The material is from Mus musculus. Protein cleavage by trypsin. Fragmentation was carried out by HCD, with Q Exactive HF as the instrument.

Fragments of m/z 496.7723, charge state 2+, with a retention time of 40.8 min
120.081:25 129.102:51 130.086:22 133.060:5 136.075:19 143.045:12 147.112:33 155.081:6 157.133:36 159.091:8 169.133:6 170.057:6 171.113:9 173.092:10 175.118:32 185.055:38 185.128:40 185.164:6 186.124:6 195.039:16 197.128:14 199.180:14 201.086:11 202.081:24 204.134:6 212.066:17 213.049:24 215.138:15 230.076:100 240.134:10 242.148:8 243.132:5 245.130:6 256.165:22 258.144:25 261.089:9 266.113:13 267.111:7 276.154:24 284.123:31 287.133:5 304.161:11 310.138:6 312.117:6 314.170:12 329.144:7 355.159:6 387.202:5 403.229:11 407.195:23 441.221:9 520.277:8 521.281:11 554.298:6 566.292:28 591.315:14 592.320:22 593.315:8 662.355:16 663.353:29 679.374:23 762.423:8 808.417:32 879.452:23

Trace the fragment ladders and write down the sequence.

The precursor ion (m/z 496.7723, charge 2+) has a neutral mass of 991.530 Da.

The y series is read from the C-terminus and starts from water plus a proton (19.018):
y1 175.118: +156.100 = R
y2 304.161: +129.043 = E
y3 403.229: +99.068 = V
y4 566.292: +163.063 = Y
y5 679.374: +113.082 = L/I
y6 808.417: +129.043 = E
y7 879.452: +71.035 = A
MH+ exceeds the last y ion by 113.09, corresponding to L/I

The b series is read from the N-terminus and starts from a proton (1.007):
b2 185.128: +184.121 = a gap that may be A + L/I (this step gives no order)
b3 314.170: +129.042 = E

Matched peptide: LAELYVER. Calculated mass: 991.534 Da. Caveat: nothing in these steps tells L from I.

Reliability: 99%
Fragment ions: b2 at 185.13 | a2 at 157.13 | y1 at 175.12 | y6 at 808.42 | y4 at 566.29 | y5 at 679.37 | y7 at 879.45 | immonium Y at 136.08 | y5-NH3 at 662.36 | b3 at 314.17 | y2 at 304.16 | y3 at 403.23 | y2-NH3 at 287.13
Another precursor seems to contribute: DNVAALMEK, 2+, precursor 495.75. Ions: y1 at 147.11 | b2 at 230.08 | y2 at 276.15 | b3 at 329.14 | y3 at 407.20 | y4 at 520.28 | y5 at 591.32